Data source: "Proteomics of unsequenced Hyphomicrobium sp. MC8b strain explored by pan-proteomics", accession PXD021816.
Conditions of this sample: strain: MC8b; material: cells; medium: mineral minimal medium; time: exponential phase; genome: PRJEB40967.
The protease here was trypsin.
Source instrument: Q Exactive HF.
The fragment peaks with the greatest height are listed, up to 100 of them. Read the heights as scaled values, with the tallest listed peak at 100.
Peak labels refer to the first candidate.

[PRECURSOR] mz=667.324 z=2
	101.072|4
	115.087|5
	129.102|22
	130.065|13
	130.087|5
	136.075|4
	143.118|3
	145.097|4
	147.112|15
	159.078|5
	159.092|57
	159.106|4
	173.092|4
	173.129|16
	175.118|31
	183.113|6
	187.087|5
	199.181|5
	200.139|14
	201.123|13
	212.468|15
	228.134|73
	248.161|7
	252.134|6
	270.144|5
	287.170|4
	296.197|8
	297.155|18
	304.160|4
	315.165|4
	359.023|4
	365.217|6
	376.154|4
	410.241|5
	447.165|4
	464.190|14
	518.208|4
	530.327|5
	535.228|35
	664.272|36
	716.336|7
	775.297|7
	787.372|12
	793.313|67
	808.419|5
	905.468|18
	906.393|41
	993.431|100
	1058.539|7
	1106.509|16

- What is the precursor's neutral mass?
  Multiplying (m/z − 1.00728) by 2 gives a neutral mass of 1332.633 Da.

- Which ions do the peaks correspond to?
  y1 = 175.118, y2 = 304.160, y3 = 464.190, y4 = 535.228, y5 = 664.272, y6 = 793.313, y7 = 906.393, y8 = 993.431, y9 = 1106.509, b3 = 228.134, y3-NH3 = 447.165, y6-H2O = 775.297, b5-H2O = 410.241, a3 = 200.139, internal LS-CO = 173.129, internal LS-H2O = 183.113, internal LS = 201.123

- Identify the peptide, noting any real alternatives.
  GGLLSIEEAC[Carbamidomethyl]ER
Conf.: 99%

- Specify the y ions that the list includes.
  y1, y2, y3, y4, y5, y6, y7, y8 and y9.

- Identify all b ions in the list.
  b3.